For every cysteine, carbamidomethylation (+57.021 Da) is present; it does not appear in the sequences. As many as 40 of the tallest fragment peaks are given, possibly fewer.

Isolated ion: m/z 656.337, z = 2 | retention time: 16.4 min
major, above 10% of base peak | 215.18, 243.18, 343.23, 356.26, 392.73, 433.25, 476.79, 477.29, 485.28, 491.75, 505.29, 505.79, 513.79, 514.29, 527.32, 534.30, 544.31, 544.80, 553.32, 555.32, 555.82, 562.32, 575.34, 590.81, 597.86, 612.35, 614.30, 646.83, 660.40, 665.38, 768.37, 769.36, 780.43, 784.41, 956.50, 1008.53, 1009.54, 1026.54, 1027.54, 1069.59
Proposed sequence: EILSGFHNAGPVA
Chance of being right: 99%
Alternative assignments: none close
Theoretical neutral mass: 1310.6619 Da
Share of listed intensity explained: 56%
Bonds covered: 7 of 12
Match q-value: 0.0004
Source protein: Large ribosomal subunit protein P1B (RPP1B, P10622)
Residues: 55-67
Measured neutral mass: 1310.659 Da
Termini: one end was not made by the enzyme
Residues the ladder does not order: E1-I2, S4-F6, N8-A9, V12-A13
Peak assignments: a2 (215.18), b2 (243.18), y4 (343.23), b3 (356.26), b7++ (392.73), b9++ (485.28), b10++ (513.79), b11++ (562.32), y7 (665.38), b7 (784.41), y10 (956.50), b10-H2O (1008.53), b10-NH3 (1009.54), b10 (1026.54), b10 M+1 (1027.54), y11 (1069.59)

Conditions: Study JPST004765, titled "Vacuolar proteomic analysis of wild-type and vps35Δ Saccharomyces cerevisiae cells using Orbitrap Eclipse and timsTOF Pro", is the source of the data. The biological source of the sample is Saccharomyces cerevisiae. The sample was digested using trypsin. Fragments were measured at unit resolution, so match them within 0.5 m/z.